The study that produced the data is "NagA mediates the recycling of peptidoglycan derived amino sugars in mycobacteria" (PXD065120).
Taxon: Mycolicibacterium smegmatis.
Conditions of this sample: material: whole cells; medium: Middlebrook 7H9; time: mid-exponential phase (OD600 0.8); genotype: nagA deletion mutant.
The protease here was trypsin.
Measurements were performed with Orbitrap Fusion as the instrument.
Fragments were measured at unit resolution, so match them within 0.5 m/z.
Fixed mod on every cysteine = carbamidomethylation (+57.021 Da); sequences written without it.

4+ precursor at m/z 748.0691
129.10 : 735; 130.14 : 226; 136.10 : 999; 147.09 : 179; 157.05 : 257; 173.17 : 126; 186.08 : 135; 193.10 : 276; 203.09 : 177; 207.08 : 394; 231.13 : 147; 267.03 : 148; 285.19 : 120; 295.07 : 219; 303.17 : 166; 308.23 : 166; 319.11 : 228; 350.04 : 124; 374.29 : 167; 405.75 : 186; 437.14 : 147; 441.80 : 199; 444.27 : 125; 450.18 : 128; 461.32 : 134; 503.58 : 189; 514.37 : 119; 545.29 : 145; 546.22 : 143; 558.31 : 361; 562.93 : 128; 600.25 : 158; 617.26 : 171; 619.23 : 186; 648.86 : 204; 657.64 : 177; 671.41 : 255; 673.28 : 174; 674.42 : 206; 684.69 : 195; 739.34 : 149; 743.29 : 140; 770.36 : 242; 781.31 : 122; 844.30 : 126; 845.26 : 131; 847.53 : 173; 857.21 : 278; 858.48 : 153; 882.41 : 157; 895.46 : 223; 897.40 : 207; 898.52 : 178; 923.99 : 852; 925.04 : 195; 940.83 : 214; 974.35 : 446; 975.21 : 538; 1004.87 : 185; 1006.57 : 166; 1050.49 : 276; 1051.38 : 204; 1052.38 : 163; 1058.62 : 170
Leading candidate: AYGIHEPEYSNDDPDHVPAPSDTYHY 60%; alternatively something else 40%
Measured neutral mass: 2988.247 Da
What each peak is: [(319.11, "y2"), (882.41, "y7"), (441.80, "y7++"), (1050.49, "y9"), (671.41, "b6"), (897.40, "b8"), (207.08, "a2"), (136.10, "imm. Y"), (1051.38, "y9 isotope")]